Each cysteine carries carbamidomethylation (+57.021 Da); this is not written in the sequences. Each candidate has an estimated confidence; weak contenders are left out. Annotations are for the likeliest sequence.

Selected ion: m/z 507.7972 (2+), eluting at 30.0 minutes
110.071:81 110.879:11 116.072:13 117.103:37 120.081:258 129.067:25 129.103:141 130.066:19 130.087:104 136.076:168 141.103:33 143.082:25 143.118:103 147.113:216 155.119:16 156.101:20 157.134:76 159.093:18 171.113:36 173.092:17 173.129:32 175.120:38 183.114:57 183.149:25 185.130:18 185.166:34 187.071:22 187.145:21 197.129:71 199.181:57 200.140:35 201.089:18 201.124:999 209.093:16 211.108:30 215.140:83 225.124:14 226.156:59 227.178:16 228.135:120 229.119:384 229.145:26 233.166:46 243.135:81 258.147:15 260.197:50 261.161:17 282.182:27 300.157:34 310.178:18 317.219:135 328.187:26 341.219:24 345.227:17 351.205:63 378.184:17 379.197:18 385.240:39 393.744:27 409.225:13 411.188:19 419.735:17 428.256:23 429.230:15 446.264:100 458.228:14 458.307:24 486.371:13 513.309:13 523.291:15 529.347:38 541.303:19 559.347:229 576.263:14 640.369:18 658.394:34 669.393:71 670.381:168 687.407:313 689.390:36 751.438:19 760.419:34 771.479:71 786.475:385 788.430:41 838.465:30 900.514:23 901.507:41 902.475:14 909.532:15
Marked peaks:
mz,ion
147.113,y1 +K
260.197,y2 +I
317.219,y3 +G
446.264,y4 +E
559.347,y5 +L
687.407,y6 +Q
786.475,y7 +V
393.744,y7^2+
229.119,b2 +DL
328.187,b3 +V
129.103,y1-18
130.087,y1-17
428.256,y4-18
669.393,y6-18
670.381,y6-17
211.108,b2-18
310.178,b3-18
201.124,a2
143.118,int(GI-28)
171.113,int(GI)
187.071,int(EG)
200.140,int(VQ-28)
215.140,int(LE-28)
225.124,int(LE-18)
228.135,int(VQ)
243.135,int(LE)
300.157,int(LEG)
341.219,int(LVQ)
Putative peptide: DLVQLEGIK - firm, 99%
Modifications: none; Calculated mass: 1013.5757 Da; Error: +4.1 ppm; Bond coverage: 7 of 8; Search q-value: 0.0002

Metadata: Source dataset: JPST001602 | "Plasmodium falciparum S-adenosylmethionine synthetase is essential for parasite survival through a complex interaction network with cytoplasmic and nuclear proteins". The protease here was trypsin. Frag. method: HCD.